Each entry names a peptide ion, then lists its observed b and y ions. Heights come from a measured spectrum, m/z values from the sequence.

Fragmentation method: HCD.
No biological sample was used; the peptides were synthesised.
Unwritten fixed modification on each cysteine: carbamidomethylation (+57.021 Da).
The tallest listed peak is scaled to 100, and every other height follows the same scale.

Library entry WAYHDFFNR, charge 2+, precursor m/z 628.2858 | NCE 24
175.119 5 y1
258.124 39 b2
289.162 2 y2
418.196 29 y6++
421.187 10 b3
436.230 7 y3
499.728 100 y7++
535.246 39 y8++
558.246 11 b4
583.299 21 y4
673.273 12 b5
698.326 42 y5
820.341 5 b6
835.385 47 y6
967.410 2 b7
998.448 38 y7
1069.485 10 y8
1081.453 2 b8

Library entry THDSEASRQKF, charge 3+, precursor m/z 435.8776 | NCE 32
166.086 54 y1
239.114 100 b2
476.746 19 y8++
534.259 37 y9++
570.773 17 b10++
665.373 34 y5
736.410 41 y6
865.453 32 y7

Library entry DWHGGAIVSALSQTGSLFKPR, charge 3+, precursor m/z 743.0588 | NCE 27
175.119 14 y1
272.172 31 y2
302.114 31 b2
439.172 56 b3
453.264 15 y8++
462.222 13 b9++
496.194 10 b4
497.741 12 b10++
517.293 14 y9++
547.335 13 y4
554.283 15 b11++
560.809 42 y10++
745.920 16 y14++
747.451 13 y6
804.473 50 y7
836.405 21 b8
866.491 31 y17++
895.002 100 y18++
905.520 47 y8
923.437 14 b9
963.531 35 y19++
994.474 38 b10
1033.579 24 y9
1107.558 19 b11
1120.611 43 y10

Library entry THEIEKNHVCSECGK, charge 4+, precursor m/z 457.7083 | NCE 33
147.113 22 y1
204.134 36 y2
239.114 80 b2
364.165 52 y3
368.156 65 b3
445.875 19 b11+++
481.241 78 b4
495.244 41 b8++
580.240 52 y5
674.293 21 y11++
730.835 20 y12++
740.270 100 y6

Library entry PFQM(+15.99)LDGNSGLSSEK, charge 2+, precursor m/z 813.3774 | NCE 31
147.113 45 y1
245.128 60 b2
363.187 44 y3
373.187 100 b3
450.219 79 y4
520.222 56 b4
620.325 42 y6
633.307 26 b5
691.317 22 y13++
707.357 37 y7
748.333 34 b6
764.851 12 y14++
805.355 32 b7
821.400 21 y8
878.421 98 y9
919.398 18 b8
993.448 98 y10
1106.532 78 y11
1253.568 43 y12
1528.695 14 y14

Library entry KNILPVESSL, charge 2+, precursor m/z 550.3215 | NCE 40
132.102 61 y1
219.134 74 y2
243.145 19 b2
283.687 9 b5++
306.166 7 y3
356.229 44 b3
435.209 3 y4
469.313 100 b4
566.366 22 b5
631.330 11 y6
665.434 38 b6
794.477 13 b7
881.509 3 b8
968.541 1 b9

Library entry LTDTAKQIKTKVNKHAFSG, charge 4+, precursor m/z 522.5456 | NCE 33
163.071 26 y2
215.139 26 b2
310.140 7 y3
494.272 14 y9++
529.311 7 y14+++
544.796 7 y10++
552.990 5 y15+++
586.672 18 y16+++
625.015 74 y17+++
658.697 100 y18+++
665.385 15 y12++
671.381 6 b18+++
729.415 16 y13++
758.404 9 b7
760.374 9 y7
793.462 8 y14++
828.981 7 y15++
859.442 7 y8
1088.585 7 y10